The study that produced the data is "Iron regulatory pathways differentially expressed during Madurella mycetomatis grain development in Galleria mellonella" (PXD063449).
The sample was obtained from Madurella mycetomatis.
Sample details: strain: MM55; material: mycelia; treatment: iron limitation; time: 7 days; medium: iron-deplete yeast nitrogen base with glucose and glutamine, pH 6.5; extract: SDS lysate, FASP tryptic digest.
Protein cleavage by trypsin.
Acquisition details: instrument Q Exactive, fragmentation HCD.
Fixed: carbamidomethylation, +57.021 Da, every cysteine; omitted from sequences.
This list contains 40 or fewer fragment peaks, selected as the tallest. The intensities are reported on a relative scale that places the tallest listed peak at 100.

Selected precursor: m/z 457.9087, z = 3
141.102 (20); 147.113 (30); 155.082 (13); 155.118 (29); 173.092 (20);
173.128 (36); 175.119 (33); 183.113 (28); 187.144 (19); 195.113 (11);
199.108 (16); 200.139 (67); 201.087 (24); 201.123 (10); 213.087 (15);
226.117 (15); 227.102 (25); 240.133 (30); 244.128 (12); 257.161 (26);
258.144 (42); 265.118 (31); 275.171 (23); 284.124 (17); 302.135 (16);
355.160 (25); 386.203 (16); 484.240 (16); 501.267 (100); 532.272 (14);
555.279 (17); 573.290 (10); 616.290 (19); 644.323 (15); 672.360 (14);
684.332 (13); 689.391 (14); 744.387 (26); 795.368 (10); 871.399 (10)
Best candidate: NLAETVKDPEQK (high, 90%)
Elemental formula: C58H98N16O22; Monoisotopic mass: 1370.7042 Da; Matched intensity: 46%; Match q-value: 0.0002; Organism: Madurella mycetomatis; Precursor neutral mass: 1370.704 Da; Cleavage: one end was not made by the enzyme
Fragment annotation: [(147.113, "y1"), (275.171, "y2"), (501.267, "y4"), (616.290, "y5"), (744.387, "y6"), (257.161, "y2-H2O"), (258.144, "y2-NH3"), (386.203, "y3-H2O"), (484.240, "y4-NH3"), (200.139, "a2"), (284.124, "int AET-H2O"), (302.135, "int AET"), (355.160, "int PEQ")]